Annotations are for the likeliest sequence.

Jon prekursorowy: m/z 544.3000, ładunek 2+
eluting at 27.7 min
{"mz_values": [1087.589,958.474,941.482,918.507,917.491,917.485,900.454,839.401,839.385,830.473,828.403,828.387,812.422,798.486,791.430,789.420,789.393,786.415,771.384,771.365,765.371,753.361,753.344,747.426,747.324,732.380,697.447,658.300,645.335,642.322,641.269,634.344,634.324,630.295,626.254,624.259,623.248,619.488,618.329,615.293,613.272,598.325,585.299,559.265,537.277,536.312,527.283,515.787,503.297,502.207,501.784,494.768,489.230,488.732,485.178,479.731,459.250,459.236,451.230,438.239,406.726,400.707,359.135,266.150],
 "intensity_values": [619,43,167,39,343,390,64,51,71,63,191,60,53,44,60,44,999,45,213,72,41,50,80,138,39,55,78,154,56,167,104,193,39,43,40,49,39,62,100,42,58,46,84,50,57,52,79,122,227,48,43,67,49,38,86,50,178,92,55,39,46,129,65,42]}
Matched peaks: 503.297 [y4], 618.329 [y5], 732.380 [y6], 789.393 [y7], 917.485 [y8], 459.250 [y8(2+)], 515.787 [y9(2+)], 585.299 [b6], 642.322 [b7], 828.403 [b8], 941.482 [b9], 771.384 [y7-18], 900.454 [y8-17], 1087.589 [precursor], 359.135 [int. DGW]
Best match: GLKGNDGWIK
Assignment confidence: secure
PTMs: none
Calculated mass: 1086.5822 Da
Error: +3.0 ppm
Share of listed intensity explained: 52%
Backbone bonds with an ion: 9 of 9
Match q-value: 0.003

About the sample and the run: The sample originates from Chryseobacterium nematophagum. Sample conditions: material: culture supernatant (secreted proteins); genotype: wild type; time: overnight culture; extract: TCA precipitation. Peptides were generated by digestion with trypsin. Acquired on timsTOF HT.